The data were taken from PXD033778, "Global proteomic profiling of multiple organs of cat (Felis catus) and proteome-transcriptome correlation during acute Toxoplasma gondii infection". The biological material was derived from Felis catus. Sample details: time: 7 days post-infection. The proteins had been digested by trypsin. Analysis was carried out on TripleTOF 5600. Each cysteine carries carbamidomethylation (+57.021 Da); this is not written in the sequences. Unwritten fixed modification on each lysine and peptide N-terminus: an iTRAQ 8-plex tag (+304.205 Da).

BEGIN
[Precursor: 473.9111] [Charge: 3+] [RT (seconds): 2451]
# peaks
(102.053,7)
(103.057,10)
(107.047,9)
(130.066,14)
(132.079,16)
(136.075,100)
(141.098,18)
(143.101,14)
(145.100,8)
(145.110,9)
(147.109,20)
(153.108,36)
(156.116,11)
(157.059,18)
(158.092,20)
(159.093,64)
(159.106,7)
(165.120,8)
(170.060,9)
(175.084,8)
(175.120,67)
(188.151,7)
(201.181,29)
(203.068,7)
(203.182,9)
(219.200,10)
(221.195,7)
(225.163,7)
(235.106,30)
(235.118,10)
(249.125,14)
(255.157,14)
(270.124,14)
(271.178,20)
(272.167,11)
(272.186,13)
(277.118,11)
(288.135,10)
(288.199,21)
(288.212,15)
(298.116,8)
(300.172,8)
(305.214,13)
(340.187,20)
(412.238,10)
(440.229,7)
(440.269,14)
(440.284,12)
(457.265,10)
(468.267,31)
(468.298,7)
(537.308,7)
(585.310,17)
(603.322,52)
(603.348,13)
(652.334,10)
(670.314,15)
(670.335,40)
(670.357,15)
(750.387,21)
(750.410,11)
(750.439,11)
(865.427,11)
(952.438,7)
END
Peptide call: YSDFEWLR
Chance of being right: 0.99
Runners-up: none found
Modifications: only the fixed ones
Theoretical neutral mass: 1418.7137 Da
Bond coverage: 6 of 7
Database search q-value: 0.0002
From protein: Sorting nexin-3 (SNX3, A0ABI7VVL2)
Protein's organism: Felis catus
Observed mass: 1418.711 Da
Order not fixed by the main ion series: E5-W6
Assigned peaks: {"immonium E": 102.053, "immonium Y": 136.075, "y1-NH3": 158.092, "immonium W": 159.093, "y1": 175.120, "y2-NH3": 271.178, "int. FE": 277.118, "y2": 288.199, "a1": 440.284, "y3-NH3": 457.265, "b1": 468.267, "b2-H2O": 537.308, "y4-H2O": 585.310, "y4": 603.322, "b3-H2O": 652.334, "b3": 670.335, "y5": 750.387, "y6": 865.427, "y7": 952.438}